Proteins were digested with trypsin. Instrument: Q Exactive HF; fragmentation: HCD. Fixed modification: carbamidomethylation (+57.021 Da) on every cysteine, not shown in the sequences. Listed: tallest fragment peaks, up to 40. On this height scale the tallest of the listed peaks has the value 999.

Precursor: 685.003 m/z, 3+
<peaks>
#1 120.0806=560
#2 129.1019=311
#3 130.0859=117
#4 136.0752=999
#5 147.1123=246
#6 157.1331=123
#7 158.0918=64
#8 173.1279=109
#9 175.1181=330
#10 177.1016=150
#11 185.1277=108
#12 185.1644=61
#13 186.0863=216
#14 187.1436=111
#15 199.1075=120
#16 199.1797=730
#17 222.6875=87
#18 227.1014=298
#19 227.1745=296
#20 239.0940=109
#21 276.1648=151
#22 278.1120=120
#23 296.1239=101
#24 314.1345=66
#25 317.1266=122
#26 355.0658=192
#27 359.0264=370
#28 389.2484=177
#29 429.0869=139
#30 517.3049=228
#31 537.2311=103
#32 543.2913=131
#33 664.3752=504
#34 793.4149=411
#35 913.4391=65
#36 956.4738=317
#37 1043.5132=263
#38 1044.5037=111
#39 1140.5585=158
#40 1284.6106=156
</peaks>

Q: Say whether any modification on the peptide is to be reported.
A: The answer is no.

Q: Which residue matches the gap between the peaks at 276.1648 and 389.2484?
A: With a residue mass of 113.0841, leucine or isoleucine (L/I) matches the gap of 113.0836.

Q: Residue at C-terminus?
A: R, that is, arginine.

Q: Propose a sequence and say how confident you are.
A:
* LIANMPESGPSYEFQLTR (confidence 99%)

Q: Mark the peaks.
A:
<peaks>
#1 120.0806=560 imm(F)
#2 129.1019=311 none
#3 130.0859=117 none
#4 136.0752=999 imm(Y)
#5 147.1123=246 none
#6 157.1331=123 internal-IA-CO
#7 158.0918=64 y1-NH3
#8 173.1279=109 none
#9 175.1181=330 y1
#10 177.1016=150 none
#11 185.1277=108 internal-IA
#12 185.1644=61 none
#13 186.0863=216 internal-AN
#14 187.1436=111 none
#15 199.1075=120 internal-PE-CO
#16 199.1797=730 a2
#17 222.6875=87 none
#18 227.1014=298 internal-PE
#19 227.1745=296 b2
#20 239.0940=109 none
#21 276.1648=151 y2
#22 278.1120=120 none
#23 296.1239=101 internal-PES-H2O
#24 314.1345=66 internal-PES
#25 317.1266=122 internal-ANM
#26 355.0658=192 none
#27 359.0264=370 none
#28 389.2484=177 y3
#29 429.0869=139 none
#30 517.3049=228 y4
#31 537.2311=103 none
#32 543.2913=131 b5
#33 664.3752=504 y5
#34 793.4149=411 y6
#35 913.4391=65 b9
#36 956.4738=317 y7
#37 1043.5132=263 y8
#38 1044.5037=111 none
#39 1140.5585=158 y9
#40 1284.6106=156 y11
</peaks>

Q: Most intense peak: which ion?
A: What appears at m/z 136.0752 is imm(Y), namely the immonium ion of tyrosine.

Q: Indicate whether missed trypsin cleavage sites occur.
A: There are none.